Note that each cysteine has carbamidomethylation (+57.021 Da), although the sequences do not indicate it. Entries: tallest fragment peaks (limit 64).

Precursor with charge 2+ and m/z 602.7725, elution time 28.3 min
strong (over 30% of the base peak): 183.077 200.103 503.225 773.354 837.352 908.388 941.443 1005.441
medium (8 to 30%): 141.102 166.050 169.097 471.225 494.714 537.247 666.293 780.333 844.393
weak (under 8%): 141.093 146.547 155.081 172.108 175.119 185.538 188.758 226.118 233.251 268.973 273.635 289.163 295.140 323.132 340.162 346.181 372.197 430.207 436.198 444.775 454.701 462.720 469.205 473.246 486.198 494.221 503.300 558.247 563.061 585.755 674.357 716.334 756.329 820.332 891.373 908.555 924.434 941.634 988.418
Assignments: 175.12: y1; 289.16: y2; 436.20: y3; 537.25: y4; 666.29: y5; 780.33: y6; 837.35: y7; 908.39: y8; 454.70: y8^2; 1005.44: y9; 503.23: y9^2; 200.10: b2; 372.20: y3-64; 473.25: y4-64; 716.33: y6-64; 773.35: y7-64; 820.33: y7-17; 844.39: y8-64; 941.44: y9-64; 988.42: y9-17; 471.23: y9-64^2; 494.22: y9-18^2; 494.71: y9-17^2; 558.25: y10-18^2; 183.08: b2-17; 172.11: a2; 141.10: internal-PA-28; 169.10: internal-PA; 226.12: internal-QP; 340.16: internal-PAGN; 469.21: internal-PAGNE
Matches:
#1 AQPAGNETM[Oxidation]NR	0.99
Modified residues: oxidation on M9; Molecular formula: C46H77N17O19S; Calculated mass: 1203.5302 Da; Share of listed intensity explained: 91%; Bond coverage: 9 of 10; Protein: Putative K(+)-stimulated pyrophosphate-energized sodium pump (hppA, A0A150WLW6); Position in protein: 30-40; Species: Bdellovibrio bacteriovorus; Observed mass: 1203.530 Da; Order not fixed by the main ion series: A1-Q2

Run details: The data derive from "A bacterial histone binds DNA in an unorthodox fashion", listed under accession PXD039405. Sample conditions: organism: Bdellovibrio bacteriovorus; material: cells; extract: whole cell extract; method: Q Exactive, HCD, 120 min gradient. Proteolysis: trypsin. Fragmentation technique: HCD.